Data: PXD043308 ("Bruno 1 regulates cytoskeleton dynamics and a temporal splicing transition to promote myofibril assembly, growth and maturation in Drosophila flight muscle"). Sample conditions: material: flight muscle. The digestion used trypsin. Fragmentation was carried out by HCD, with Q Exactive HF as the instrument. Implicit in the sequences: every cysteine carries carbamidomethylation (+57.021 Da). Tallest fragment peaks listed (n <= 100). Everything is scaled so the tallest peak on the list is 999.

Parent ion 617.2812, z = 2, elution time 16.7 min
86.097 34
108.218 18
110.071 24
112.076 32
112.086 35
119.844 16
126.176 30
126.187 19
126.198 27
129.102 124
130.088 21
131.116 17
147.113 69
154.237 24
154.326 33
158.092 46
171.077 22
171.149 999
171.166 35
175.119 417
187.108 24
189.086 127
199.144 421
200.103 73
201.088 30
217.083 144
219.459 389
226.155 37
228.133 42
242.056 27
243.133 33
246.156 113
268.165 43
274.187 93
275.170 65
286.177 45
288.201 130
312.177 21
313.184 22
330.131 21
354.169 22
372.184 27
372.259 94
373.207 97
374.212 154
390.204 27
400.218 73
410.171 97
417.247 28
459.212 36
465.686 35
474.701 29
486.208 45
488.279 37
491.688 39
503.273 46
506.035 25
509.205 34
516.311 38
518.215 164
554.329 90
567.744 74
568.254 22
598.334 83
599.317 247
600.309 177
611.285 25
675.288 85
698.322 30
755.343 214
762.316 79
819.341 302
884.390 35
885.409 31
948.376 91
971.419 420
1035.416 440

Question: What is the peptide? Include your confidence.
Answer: VVSEGSSEM[Oxidation]HR
How sure: 99%

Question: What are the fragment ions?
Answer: 110.07 (Imm-H); 112.09 (Imm-R-NH3); 158.09 (y_1-NH3+); 171.15 (a_2+); 175.12 (y_1+); 187.11 (VS internal); 189.09 (SE-CO internal); 199.14 (b_2+); 217.08 (SE internal); 268.17 (b_3-H2O+); 286.18 (b_3+); 312.18 (y_2+); 410.17 (y_7++); 459.21 (y_3+); 465.69 (y_8-H2O++); 474.70 (y_8++); 509.21 (y_9-H2O++); 518.22 (y_9++); 567.74 (y_10++); 675.29 (y_5+); 698.32 (y_6-CH4SO+); 755.34 (y_7-CH4SO+); 762.32 (y_6+); 819.34 (y_7+); 884.39 (y_8-CH4SO+); 948.38 (y_8+); 971.42 (y_9-CH4SO+); 1035.42 (y_9+)

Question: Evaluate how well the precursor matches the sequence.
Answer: Computed m/z 617.2801, giving +1.9 ppm error.

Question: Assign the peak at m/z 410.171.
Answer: m/z 410.171: y_7++, the last 7 residues (GSSEMHR), charge 2+.